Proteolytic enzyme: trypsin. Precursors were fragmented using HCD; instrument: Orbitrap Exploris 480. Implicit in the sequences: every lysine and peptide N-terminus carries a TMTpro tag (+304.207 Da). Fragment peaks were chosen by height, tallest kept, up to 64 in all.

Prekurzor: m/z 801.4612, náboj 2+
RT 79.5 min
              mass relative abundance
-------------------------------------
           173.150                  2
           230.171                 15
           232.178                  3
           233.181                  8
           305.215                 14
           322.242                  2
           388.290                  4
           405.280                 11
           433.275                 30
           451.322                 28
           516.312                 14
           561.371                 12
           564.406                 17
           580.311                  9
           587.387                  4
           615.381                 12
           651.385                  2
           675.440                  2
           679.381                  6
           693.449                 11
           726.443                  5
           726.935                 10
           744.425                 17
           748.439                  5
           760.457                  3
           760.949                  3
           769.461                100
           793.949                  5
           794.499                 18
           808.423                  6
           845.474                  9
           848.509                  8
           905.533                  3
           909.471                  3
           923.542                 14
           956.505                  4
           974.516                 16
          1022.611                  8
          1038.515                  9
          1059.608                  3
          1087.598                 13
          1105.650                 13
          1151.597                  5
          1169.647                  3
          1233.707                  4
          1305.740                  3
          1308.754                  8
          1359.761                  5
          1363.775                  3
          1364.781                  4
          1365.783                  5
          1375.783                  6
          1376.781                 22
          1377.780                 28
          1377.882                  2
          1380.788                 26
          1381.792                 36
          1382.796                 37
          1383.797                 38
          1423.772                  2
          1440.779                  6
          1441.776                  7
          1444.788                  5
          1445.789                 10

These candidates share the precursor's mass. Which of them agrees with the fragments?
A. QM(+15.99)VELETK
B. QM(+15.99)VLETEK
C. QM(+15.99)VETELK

The answer is C. Looking at matched b and y ions, we get 10 for A, 8 for B and 14 for C.

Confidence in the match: almost certain, 99%
Assigned peaks:
mz,ion
451.322,y(1)
564.406,y(2)
693.449,y(3)
794.499,y(4)
923.542,y(5)
1022.611,y(6)
1169.647,y(7)
433.275,b(1)
580.311,b(2)
679.381,b(3)
808.423,b(4)
909.471,b(5)
1038.515,b(6)
1151.597,b(7)
675.440,y(3)-H2O
905.533,y(5)-H2O
1105.650,y(7)-CH4SO
516.312,b(2)-CH4SO
615.381,b(3)-CH4SO
744.425,b(4)-CH4SO
845.474,b(5)-CH4SO
974.516,b(6)-CH4SO
1087.598,b(7)-CH4SO
405.280,a(1)
651.385,a(3)
769.461,precursor-CH4SO++
305.215,whole tag